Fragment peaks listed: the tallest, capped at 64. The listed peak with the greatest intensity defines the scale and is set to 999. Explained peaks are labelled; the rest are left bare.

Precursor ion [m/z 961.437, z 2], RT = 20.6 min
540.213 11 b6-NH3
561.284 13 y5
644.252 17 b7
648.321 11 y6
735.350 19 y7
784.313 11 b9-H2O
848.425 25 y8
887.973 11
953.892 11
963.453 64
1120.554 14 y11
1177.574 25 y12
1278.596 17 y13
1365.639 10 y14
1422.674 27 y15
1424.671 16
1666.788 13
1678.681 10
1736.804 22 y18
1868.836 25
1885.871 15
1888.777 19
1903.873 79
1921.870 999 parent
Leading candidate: GQGEQGSTGGTNISSTSEPK
ID confidence: probable
Modifications: none
Monoisotopic mass: 1920.8661 Da
Backbone bonds with an ion: 10 of 19
Protein: Extracellular matrix protein 1 (ECM1, Q16610)
Observed mass: 1920.859 Da

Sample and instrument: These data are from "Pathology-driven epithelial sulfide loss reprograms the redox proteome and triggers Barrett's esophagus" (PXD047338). Derived from Homo sapiens. Conditions of this sample: material: esophageal biopsy. Digestion of the proteins employed trypsin. Instrument used: timsTOF Pro 2.